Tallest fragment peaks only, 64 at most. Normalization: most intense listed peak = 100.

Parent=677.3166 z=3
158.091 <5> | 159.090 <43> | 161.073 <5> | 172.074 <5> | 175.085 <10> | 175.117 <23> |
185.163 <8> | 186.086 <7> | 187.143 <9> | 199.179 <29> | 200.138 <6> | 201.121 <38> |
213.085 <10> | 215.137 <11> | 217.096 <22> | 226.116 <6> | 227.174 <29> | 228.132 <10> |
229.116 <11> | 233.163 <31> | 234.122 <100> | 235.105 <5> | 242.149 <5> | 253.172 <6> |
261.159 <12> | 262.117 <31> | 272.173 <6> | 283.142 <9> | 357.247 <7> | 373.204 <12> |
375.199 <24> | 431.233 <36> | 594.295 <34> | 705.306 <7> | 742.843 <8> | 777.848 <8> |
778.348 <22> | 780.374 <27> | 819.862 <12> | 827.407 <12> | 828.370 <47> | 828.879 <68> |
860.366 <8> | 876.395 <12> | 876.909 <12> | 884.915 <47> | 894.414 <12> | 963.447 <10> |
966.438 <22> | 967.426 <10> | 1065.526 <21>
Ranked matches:
* NFLTANAPDVANWYAANR + a sodium ion in place of a proton (+21.982 Da) (site open) (confidence 90%)
Measured neutral mass: 2028.928 Da
Matched peaks: y1 (175.12); y4 (431.23); y5 (594.30); y6 (780.37); y7 (894.41); y14++ (777.85); y15++ (828.37); y16++ (884.92); b2 (262.12); b3 (375.20); y1-NH3 (158.09); y15-NH3++ (819.86); y16-NH3++ (876.40); a2 (234.12); int AN (186.09); int LT-CO (187.14); int LT (215.14); int FL-CO (233.16); int YA (235.11); int FL (261.16); imm. W (159.09); y15++ iso1 (828.88)

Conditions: The digest was prepared with trypsin. The measurements were made on Q Exactive.